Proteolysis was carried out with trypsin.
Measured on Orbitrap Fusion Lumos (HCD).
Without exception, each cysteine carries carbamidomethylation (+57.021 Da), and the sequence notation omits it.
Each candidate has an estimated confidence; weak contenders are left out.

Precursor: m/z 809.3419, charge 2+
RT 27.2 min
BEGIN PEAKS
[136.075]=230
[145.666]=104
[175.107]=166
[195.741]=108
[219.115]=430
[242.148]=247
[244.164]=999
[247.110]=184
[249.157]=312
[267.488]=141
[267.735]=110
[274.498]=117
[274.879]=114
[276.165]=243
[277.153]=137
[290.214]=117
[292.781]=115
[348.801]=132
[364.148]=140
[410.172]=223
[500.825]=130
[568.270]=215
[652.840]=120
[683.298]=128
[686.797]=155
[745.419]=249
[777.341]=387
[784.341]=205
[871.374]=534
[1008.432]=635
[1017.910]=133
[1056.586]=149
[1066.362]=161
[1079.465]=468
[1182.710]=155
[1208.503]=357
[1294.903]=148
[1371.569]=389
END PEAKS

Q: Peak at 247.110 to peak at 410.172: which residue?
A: The spacing of 163.062 matches tyrosine (Y), whose residue mass is 163.063.

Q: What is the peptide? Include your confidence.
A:
#1 M(+15.99)VYEAHSTDYQ(+0.98)TR (near certain)

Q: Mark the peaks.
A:
m/z 136.075: imm Y
m/z 219.115: a2+
m/z 247.110: b2+
m/z 276.165: y2+
m/z 364.148: int. YEA
m/z 410.172: b3+
m/z 568.270: y4+
m/z 683.298: y5+
m/z 777.341: precursor-CH4SO++
m/z 784.341: y6+
m/z 871.374: y7+
m/z 1008.432: y8+
m/z 1079.465: y9+
m/z 1208.503: y10+
m/z 1371.569: y11+